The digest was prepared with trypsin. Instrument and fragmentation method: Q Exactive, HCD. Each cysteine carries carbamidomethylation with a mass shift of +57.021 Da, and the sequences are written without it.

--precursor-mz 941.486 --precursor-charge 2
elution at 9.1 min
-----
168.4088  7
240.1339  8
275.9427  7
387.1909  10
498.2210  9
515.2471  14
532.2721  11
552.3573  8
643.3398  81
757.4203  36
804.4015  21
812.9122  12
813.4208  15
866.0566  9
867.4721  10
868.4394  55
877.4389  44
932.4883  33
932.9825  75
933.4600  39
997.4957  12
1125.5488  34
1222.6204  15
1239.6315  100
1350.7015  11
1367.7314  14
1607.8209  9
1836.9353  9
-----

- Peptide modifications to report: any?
  None to report.

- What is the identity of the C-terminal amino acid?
  K, that is, lysine.

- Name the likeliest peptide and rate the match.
  KEEQKPQEQPKQEQK
Probability correct: 99%

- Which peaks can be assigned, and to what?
  532.27 y4+ | 757.42 y6+ +PK | 1239.63 y10+ | 1367.73 y11+ +K | 812.91 y13++ +EQ | 877.44 y14++ +E | 387.19 b3+ +KEE | 515.25 b4+ +Q | 643.34 b5+ +K | 868.44 b7+ +PQ | 997.50 b8+ +E | 1125.55 b9+ +Q | 1222.62 b10+ +P | 1350.70 b11+ +K | 1607.82 b13+ +QE | 804.40 b13++ | 867.47 y7-H2O+ | 240.13 b2-H2O+ | 498.22 b4-NH3+ | 932.49 p-H2O++ | 932.98 p-NH3++ | 813.42 y13++ isotope

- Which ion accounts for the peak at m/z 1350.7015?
  The ion b11+ accounts for m/z 1350.7015: the first 11 residues (KEEQKPQEQPK), charge 1+.

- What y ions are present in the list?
  y4, y6, y10, y11, y13 and y14.

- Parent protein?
  Cytochrome c552 (cycB1, O66981), residues 45 to 59.

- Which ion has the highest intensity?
  You are looking at y10+ at m/z 1239.6315, which corresponds to the last 10 residues (PQEQPKQEQK), charge 1+.